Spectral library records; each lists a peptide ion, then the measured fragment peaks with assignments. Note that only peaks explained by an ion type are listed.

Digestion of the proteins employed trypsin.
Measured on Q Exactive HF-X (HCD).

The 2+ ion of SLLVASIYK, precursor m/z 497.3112
129.104 97 y1-18
130.088 23 y1-17
136.078 15 immonium Y
147.115 51 y1
173.131 100 a2
201.126 57 b2
310.180 19 y2
314.212 12 b3
510.298 7 y4
563.328 20 y5-18
581.337 30 y5
680.408 30 y6
793.494 36 y7
Estimated confidence: 99%

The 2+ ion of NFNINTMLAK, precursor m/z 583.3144
104.055 2 immonium M
120.083 51 immonium F
129.104 6 y1-18
130.088 5 y1-17
147.115 11 y1
200.142 8 y2-18
216.100 3 internal NT
218.153 17 y2
228.137 5 internal NI
234.127 100 a2
245.095 12 b2-17
262.122 48 b2
329.187 2 internal INT
331.238 13 y3
347.142 4 internal NTM
359.139 8 b3-17
376.166 16 b3
460.227 6 internal INTM
462.281 8 y4
489.250 2 b4
545.319 2 y5-18
563.331 13 y5
574.802 3 precursor-17(2+)
659.361 2 y6-18
660.354 4 y6-17
677.374 36 y6
790.460 29 y7
887.479 9 y8-17
904.504 57 y8
Estimated confidence: 99%

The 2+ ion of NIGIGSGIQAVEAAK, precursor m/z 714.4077
101.073 4 immonium Q
129.104 10 y1-18
130.088 3 y1-17
143.120 33 internal IG-28
147.115 8 y1
171.115 14 internal IG
200.142 100 a2
201.126 5 y2-17
211.111 6 b2-17
218.154 4 y2
228.137 83 b2
268.133 5 b3-17
285.160 50 b3
289.191 5 y3
299.177 3 internal GIQ
315.171 4 internal GIGS
386.207 3 internal SGIQ
398.247 5 b4
418.236 10 y4
517.304 7 y5
588.343 8 y6
829.487 4 y8
886.514 11 y9
973.543 10 y10
1030.567 46 y11
1143.655 6 y12
1200.674 34 y13
Estimated confidence: 99%

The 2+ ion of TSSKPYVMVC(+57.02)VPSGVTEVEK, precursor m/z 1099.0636
129.104 100 y1-18
147.115 8 y1
258.113 9 b3-18
258.149 11 y2-18
276.160 14 y2
303.171 7 internal SSK
360.196 19 internal PYV
375.229 13 y3
386.211 8 b4-18
404.219 18 b4
491.240 10 internal PYVM
605.322 15 y5
664.336 10 b6
745.398 7 b7-18
763.409 26 b7
894.445 14 b8
945.502 76 y9
1044.569 12 y10
1045.573 16 y10 iso1
1090.553 13 precursor-17(2+)
1204.604 24 y11
1205.608 28 y11 iso1
1252.620 16 b11
1303.677 16 y12
1434.707 18 y13
1533.774 7 y14
1793.920 9 y16
Estimated confidence: 99%

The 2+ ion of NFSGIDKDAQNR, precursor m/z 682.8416
120.083 20 immonium F
175.122 18 y1
234.127 100 a2
244.133 6 internal DK
245.094 7 b2-17
262.122 62 b2
289.166 6 y2
321.159 5 a3
331.144 4 b3-18
349.157 11 b3
373.179 7 b7-17(2+)
388.165 18 b4-18
406.177 14 b4
417.225 6 y3
423.712 7 y7(2+)
488.264 46 y4
508.767 22 y9(2+)
543.276 6 y10-18(2+)
552.284 90 y10(2+)
603.293 32 y5
616.810 5 y11-18(2+)
625.817 32 y11(2+)
634.289 5 b6
673.836 20 precursor-18(2+)
674.329 52 precursor-17(2+)
731.393 31 y6
846.417 57 y7
877.413 9 b8
959.496 10 y8
1016.524 45 y9
1086.532 5 y10-17
1103.559 72 y10
Estimated confidence: 99%

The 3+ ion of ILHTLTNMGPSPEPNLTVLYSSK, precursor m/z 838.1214
104.055 11 immonium M
110.073 10 immonium H
147.115 9 y1
224.106 8 internal GPS-18
234.148 10 y2
242.117 13 internal GPS
321.182 23 y3
325.192 14 internal PNL
364.239 18 b3
411.192 9 internal PSPE
465.287 13 b4
484.247 23 y4
561.320 64 y10(2+)
578.373 14 b5
597.332 27 y5
661.414 7 b6-18
665.366 9 y12-18(2+)
674.371 29 y12(2+)
679.428 11 b6
696.402 15 y6
775.458 11 b7-18
793.469 21 b7
797.452 26 y7
910.538 13 y8
924.509 32 b8
963.518 8 b9-18
981.531 50 b9
1024.579 12 y9
1066.556 19 y20-17(2+)
1121.634 100 y10
1147.607 14 b11-18
1148.595 10 b11-17
1165.616 22 b11
1347.734 46 y12
1391.717 12 b13
Estimated confidence: 99%